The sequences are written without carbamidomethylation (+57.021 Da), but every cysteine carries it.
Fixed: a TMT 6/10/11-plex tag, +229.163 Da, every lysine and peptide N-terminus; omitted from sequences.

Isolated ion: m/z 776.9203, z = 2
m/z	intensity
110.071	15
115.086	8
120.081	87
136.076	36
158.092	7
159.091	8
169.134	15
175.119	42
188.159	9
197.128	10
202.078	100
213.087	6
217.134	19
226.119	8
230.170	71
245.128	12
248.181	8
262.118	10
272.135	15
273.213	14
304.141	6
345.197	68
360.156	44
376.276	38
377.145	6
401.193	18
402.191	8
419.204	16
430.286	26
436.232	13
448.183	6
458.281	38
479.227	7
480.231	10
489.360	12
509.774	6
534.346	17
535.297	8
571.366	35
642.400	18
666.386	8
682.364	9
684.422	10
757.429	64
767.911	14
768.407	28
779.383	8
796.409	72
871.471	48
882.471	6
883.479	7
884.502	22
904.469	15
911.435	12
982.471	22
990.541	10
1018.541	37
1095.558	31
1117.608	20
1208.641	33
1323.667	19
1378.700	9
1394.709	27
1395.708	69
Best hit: DILAN[Deamidated]NFVFNR
Probability correct: 99%
Other candidates: none in contention
Modified residues: deamidation on N5
Formula: C68[13C]4H110N17[15N]O20
Theoretical neutral mass: 1551.8248 Da
Precursor error: +0.8 ppm
Bonds covered: 9 of 10
Protein: Gliding motility protein GldN (gldN, A0ABM8KCQ4)
Precursor neutral mass: 1551.826 Da
Order taken from the database: F9-N10
Fragment matches:
175.119: y1 +R
436.232: y3 +FN
535.297: y4 +V
682.364: y5 +F
796.409: y6 +N
911.435: y7 +N[Deamidated]
982.471: y8 +A
1095.558: y9 +L
1208.641: y10 +I
345.197: b1 +D
458.281: b2 +I
571.366: b3 +L
642.400: b4 +A
757.429: b5 +N[Deamidated]
871.471: b6 +N
1018.541: b7 +F
1117.608: b8 +V
158.092: y1-NH3
272.135: y2-NH3
419.204: y3-NH3
779.383: y6-NH3
430.286: a2
990.541: a7
767.911: parent-H2O^2+
768.407: parent-NH3^2+
262.118: internal-NF
377.145: internal-N[Deamidated]NF
448.183: internal-AN[Deamidated]NF
120.081: imm. F
230.170: cleaved tag

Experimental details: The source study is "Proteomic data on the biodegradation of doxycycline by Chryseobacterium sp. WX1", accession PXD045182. Source organism: Chryseobacterium sp. P567. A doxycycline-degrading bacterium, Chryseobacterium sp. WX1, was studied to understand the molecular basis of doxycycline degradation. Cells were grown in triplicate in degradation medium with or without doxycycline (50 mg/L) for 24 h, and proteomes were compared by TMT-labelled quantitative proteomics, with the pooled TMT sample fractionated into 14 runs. Sample details: strain: WX1; material: cells; time: 24 h; medium: doxycycline degradation medium. For digestion, trypsin was used. Setup: Orbitrap Exploris 480, HCD.